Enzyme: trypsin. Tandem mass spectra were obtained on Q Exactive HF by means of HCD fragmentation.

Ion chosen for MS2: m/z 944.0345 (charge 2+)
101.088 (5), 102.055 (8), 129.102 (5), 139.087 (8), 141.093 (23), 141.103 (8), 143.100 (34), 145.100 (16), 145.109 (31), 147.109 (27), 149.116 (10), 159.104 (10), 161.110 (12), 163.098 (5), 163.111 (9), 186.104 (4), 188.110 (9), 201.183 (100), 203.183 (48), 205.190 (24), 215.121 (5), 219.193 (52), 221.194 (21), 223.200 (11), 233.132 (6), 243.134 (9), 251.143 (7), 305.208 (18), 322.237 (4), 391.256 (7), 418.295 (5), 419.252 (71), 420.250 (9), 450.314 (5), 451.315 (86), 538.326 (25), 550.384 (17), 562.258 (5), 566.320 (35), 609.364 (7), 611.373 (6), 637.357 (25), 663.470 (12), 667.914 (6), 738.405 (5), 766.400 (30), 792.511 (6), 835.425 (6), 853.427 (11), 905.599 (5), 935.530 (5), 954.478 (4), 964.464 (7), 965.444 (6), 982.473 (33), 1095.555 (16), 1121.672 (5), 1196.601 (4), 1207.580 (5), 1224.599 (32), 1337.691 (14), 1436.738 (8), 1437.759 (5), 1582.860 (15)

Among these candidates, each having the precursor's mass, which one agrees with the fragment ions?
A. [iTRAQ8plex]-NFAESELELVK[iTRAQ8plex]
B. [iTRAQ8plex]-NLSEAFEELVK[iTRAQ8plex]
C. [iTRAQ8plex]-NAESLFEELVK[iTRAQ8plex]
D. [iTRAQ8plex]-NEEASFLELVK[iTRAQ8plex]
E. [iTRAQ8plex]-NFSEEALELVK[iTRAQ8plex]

A

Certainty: 99%
Peak annotations: y1 (451.315); b1 (419.252); b2 (566.320); b6 (982.473); b8 (1224.599); b4 (766.400); a2 (538.326); b3 (637.357); tag ion (305.208); y2 (550.384); b7 (1095.555); b9 (1337.691); y3 (663.470); b5 (853.427); internal EL (243.134); Imm-E (102.055); b10 (1436.738); a1 (391.256); b6-H2O (964.464); a3 (609.364); y4 (792.511); b6-NH3 (965.444); b5-H2O (835.425); precursor-NH3^2 (935.530); y5 (905.599); y7 (1121.672); b8-NH3 (1207.580); a4 (738.405); a6 (954.478); a8 (1196.601)